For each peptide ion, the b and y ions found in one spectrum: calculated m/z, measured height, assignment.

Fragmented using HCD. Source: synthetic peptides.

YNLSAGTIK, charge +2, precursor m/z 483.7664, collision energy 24
147.113=5 <y1>
260.197=3 <y2>
278.114=83 <b2>
345.213=3 <y7^2>
361.245=2 <y3>
391.198=10 <b3>
402.235=1 <y8^2>
418.266=11 <y4>
478.230=1 <b4>
489.303=39 <y5>
576.335=72 <y6>
689.419=100 <y7>
803.462=37 <y8>

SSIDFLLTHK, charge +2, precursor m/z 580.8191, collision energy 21
147.113=16 <y1>
175.071=24 <b2>
284.172=15 <y2>
288.155=9 <b3>
379.732=3 <y6^2>
385.219=33 <y3>
403.182=30 <b4>
437.245=9 <y7^2>
493.787=100 <y8^2>
498.303=31 <y4>
537.303=27 <y9^2>
550.251=9 <b5>
611.388=32 <y5>
663.335=11 <b6>
758.456=36 <y6>
776.419=6 <b7>
873.483=68 <y7>
877.467=2 <b8>
986.567=19 <y8>
1014.525=8 <b9>

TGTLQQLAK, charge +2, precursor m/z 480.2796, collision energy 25
147.113=43 <y1>
159.076=69 <b2>
218.150=52 <y2>
260.124=58 <b3>
294.179=3 <y5^2>
331.234=21 <y3>
350.721=19 <y6^2>
373.208=8 <b4>
401.245=44 <y7^2>
429.756=12 <y8^2>
459.293=43 <y4>
501.267=6 <b5>
587.351=100 <y5>
629.325=3 <b6>
700.435=72 <y6>
742.409=5 <b7>
801.483=50 <y7>
813.446=5 <b8>
858.504=27 <y8>

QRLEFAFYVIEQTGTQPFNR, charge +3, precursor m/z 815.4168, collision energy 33
175.119=19 <y1>
285.167=1 <b2>
289.162=8 <y2>
373.203=5 <b6^2>
410.209=1 <y7^2>
436.230=2 <y3>
446.737=12 <b7^2>
527.294=7 <b4>
528.269=23 <b8^2>
533.283=100 <y4>
577.803=9 <b9^2>
661.342=16 <y5>
674.362=5 <b5>
745.399=20 <b6>
762.389=16 <y6>
819.411=67 <y7>
892.468=66 <b7>
920.458=47 <y8>
1048.517=23 <y9>
1055.531=54 <b8>
1154.599=48 <b9>
1177.560=30 <y10>
1267.683=12 <b10>
1290.644=11 <y11>
1389.712=2 <y12>
1396.726=9 <b11>

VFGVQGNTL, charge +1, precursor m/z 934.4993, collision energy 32
233.150=7 <y2>
247.144=38 <b2>
304.166=100 <b3>
347.193=3 <y3>
403.234=21 <b4>
531.293=8 <b5>
532.273=14 <y5>
588.314=4 <b6>
631.341=2 <y6>
688.362=1 <y7>
702.357=4 <b7>
803.405=3 <b8>

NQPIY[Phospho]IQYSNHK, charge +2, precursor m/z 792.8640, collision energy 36
147.113=57 <y1>
243.109=92 <b2>
284.172=65 <y2>
340.162=13 <b3>
398.215=35 <y3>
485.247=74 <y4>
623.287=15 <y9^2>
648.310=93 <y5>
671.813=96 <y10^2>
776.369=49 <y6>
889.453=83 <y7>
1132.482=94 <y8>
1245.566=46 <y9>
1342.619=100 <y10>